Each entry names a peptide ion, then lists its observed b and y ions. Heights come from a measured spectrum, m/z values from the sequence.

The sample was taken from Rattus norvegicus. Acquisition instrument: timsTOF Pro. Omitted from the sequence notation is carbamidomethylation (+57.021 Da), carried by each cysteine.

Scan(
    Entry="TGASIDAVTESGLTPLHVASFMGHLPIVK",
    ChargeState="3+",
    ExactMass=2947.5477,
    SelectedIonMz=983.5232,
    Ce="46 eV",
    msms={430.230: (63, "b5"), 456.318: (84, "y4"), 521.299: (69, "y9^2+"), 545.257: (94, "b6"), 616.294: (72, "b7"), 715.362: (52, "b8"), 718.398: (84, "y13^2+"), 763.482: (39, "y7"), 823.466: (19, "y15^2+"), 894.523: (36, "y8"), 930.532: (48, "y17^2+"), 959.043: (31, "y18^2+"), 1002.559: (56, "y19^2+"), 1067.080: (57, "y20^2+"), 1089.506: (100, "b12"), 1093.544: (99, "b22^2+"), 1117.604: (49, "y21^2+"), 1167.138: (99, "y22^2+"), 1202.590: (22, "b13"), 1202.656: (67, "y23^2+"), 1260.170: (27, "y24^2+"), 1360.228: (84, "y26^2+")}
)

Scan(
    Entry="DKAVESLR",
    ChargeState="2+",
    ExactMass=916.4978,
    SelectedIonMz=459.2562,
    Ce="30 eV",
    msms={244.129: (8, "b2"), 315.166: (8, "b3"), 375.235: (11, "y3"), 414.235: (6, "b4"), 504.278: (15, "y4"), 543.277: (7, "b5"), 603.346: (35, "y5"), 630.309: (4, "b6"), 674.383: (100, "y6"), 743.393: (3, "b7"), 802.478: (8, "y7")}
)

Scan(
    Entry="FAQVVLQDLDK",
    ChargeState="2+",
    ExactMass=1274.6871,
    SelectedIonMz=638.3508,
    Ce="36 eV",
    msms={219.113: (52, "b2"), 262.140: (35, "y2"), 347.171: (24, "b3"), 375.224: (22, "y3"), 446.240: (24, "b4"), 490.251: (57, "y4"), 545.308: (39, "b5"), 618.309: (60, "y5"), 658.392: (48, "b6"), 731.393: (60, "y6"), 830.462: (100, "y7"), 929.530: (51, "y8"), 1057.589: (67, "y9"), 1128.626: (36, "y10")}
)

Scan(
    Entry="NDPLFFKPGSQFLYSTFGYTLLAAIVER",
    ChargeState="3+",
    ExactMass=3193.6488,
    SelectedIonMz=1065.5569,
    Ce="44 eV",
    msms={587.282: (88, "b5"), 587.351: (55, "y5"), 658.388: (87, "y6"), 689.843: (74, "b12^2+"), 734.351: (23, "b6"), 746.385: (42, "b13^2+"), 771.472: (36, "y7"), 862.446: (64, "b7"), 884.556: (45, "y8"), 985.604: (38, "y9"), 1016.520: (66, "b9"), 1024.002: (100, "b18^2+"), 1148.667: (45, "y10"), 1156.057: (60, "b20^2+"), 1167.112: (65, "y21^2+"), 1205.689: (88, "y11"), 1352.757: (54, "y12")}
)

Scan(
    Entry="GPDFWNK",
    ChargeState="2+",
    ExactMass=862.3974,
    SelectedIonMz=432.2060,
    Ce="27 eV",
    msms={261.156: (42, "y2"), 270.108: (71, "b3"), 417.177: (100, "b4"), 447.235: (68, "y3"), 594.303: (28, "y4"), 709.330: (78, "y5")}
)

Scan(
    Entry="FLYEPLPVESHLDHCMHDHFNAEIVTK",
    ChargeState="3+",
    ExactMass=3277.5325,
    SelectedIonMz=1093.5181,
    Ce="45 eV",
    msms={347.229: (60, "y3"), 424.223: (41, "b3"), 553.266: (53, "b4"), 650.318: (18, "b5"), 763.403: (42, "b6"), 869.893: (100, "y14^2+"), 927.406: (60, "y15^2+"), 1058.563: (32, "y9"), 1095.994: (56, "y18^2+"), 1258.576: (57, "y21^2+"), 1363.644: (53, "y23^2+"), 1428.166: (40, "y24^2+")}
)

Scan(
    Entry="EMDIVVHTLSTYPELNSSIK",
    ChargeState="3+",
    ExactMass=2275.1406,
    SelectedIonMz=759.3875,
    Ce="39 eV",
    msms={376.117: (26, "b3"), 434.261: (30, "y4"), 444.245: (51, "y8^2+"), 489.201: (31, "b4"), 548.304: (56, "y5"), 588.270: (55, "b5"), 661.388: (36, "y6"), 687.338: (18, "b6"), 743.866: (55, "b13^2+"), 790.430: (40, "y7"), 795.412: (37, "y14^2+"), 844.946: (52, "y15^2+"), 887.483: (100, "y8"), 894.481: (47, "y16^2+"), 951.023: (51, "y17^2+"), 1008.536: (56, "y18^2+"), 1038.529: (13, "b9"), 1050.547: (18, "y9"), 1074.056: (96, "y19^2+"), 1125.561: (26, "b10"), 1151.594: (19, "y10"), 1226.609: (26, "b11"), 1351.710: (24, "y12")}
)

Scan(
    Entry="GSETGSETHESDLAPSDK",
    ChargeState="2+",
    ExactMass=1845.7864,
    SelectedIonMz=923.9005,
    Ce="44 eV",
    msms={375.151: (59, "b4"), 446.225: (100, "y4"), 517.262: (79, "y5"), 630.346: (66, "y6"), 648.247: (45, "b7"), 832.405: (45, "y8"), 961.447: (16, "y9"), 1015.396: (80, "b10"), 1199.554: (67, "y11"), 1217.455: (35, "b12")}
)

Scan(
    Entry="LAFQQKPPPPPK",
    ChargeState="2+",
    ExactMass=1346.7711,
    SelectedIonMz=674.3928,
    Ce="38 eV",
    msms={244.166: (97, "y2"), 341.218: (92, "y3"), 438.271: (17, "y4"), 460.255: (100, "b4"), 535.324: (28, "y5"), 588.314: (79, "b5"), 632.377: (53, "y6"), 716.409: (38, "b6"), 760.472: (58, "y7"), 813.462: (43, "b7"), 888.530: (17, "y8"), 910.515: (17, "b8"), 1007.567: (25, "b9"), 1016.589: (8, "y9")}
)

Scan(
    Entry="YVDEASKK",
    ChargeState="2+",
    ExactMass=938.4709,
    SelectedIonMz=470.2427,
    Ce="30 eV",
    msms={263.139: (13, "b2"), 275.208: (16, "y2"), 362.240: (6, "y3"), 378.166: (16, "b3"), 433.277: (45, "y4"), 507.209: (15, "b4"), 562.320: (15, "y5"), 578.246: (13, "b5"), 677.346: (100, "y6"), 776.415: (69, "y7"), 793.373: (22, "b7")}
)

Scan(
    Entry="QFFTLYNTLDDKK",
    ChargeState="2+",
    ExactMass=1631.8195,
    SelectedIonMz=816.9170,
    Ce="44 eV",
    msms={276.134: (65, "b2"), 423.203: (15, "b3"), 505.262: (25, "y4"), 524.250: (40, "b4"), 618.346: (100, "y5"), 637.334: (20, "b5"), 719.393: (31, "y6"), 800.398: (51, "b6"), 833.436: (75, "y7"), 996.500: (75, "y8"), 1109.584: (21, "y9"), 1210.631: (32, "y10"), 1357.700: (51, "y11")}
)

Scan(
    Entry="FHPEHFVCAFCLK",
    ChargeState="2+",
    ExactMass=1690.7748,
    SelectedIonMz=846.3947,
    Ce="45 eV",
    msms={285.135: (100, "b2"), 420.228: (46, "y3"), 511.230: (83, "b4"), 638.333: (37, "y5"), 648.289: (75, "b5"), 798.364: (53, "y6"), 897.432: (35, "y7"), 1044.500: (55, "y8"), 1125.493: (61, "b9"), 1407.655: (59, "y11")}
)

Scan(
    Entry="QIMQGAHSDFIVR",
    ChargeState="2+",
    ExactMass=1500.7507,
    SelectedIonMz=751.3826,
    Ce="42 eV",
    msms={242.150: (83, "b2"), 373.190: (100, "b3"), 387.271: (56, "y3"), 534.340: (41, "y4"), 649.367: (51, "y5"), 736.399: (71, "y6"), 873.458: (80, "y7"), 944.495: (38, "y8"), 1001.516: (77, "y9"), 1129.575: (47, "y10"), 1260.615: (64, "y11")}
)